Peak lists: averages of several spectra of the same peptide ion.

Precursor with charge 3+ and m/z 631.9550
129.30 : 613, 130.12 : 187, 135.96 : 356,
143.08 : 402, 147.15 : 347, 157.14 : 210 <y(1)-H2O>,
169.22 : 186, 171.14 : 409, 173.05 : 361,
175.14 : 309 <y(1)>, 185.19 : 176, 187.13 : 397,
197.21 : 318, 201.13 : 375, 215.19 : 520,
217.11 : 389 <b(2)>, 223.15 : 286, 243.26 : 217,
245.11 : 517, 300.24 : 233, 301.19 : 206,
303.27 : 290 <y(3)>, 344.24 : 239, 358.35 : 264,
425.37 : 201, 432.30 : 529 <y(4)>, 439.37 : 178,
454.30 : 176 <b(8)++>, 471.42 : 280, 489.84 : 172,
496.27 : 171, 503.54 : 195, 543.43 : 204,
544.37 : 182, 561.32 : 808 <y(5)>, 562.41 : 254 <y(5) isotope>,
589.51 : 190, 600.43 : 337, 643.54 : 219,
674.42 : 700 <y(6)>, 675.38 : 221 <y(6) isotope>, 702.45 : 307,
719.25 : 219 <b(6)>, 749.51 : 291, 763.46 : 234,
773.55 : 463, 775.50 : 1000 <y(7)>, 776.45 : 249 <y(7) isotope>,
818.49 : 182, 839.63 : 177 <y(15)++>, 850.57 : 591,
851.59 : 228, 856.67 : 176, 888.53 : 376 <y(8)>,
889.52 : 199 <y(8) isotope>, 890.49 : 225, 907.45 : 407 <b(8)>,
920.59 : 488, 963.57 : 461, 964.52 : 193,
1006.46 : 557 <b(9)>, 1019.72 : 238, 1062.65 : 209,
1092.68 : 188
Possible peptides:
#1 TDMSM(+15.99)HMGVLTLEEGAR [0.75]
#2 TDM(+15.99)SMHMGVLTLEEGAR [0.15]
#3 TDMSMHM(+15.99)GVLTLEEGAR [0.10]
The site of the modification is ambiguous.

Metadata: Sample from Zea mays. The fragmentation method was HCD. Fragment masses are of low resolution, good to about 0.5 m/z.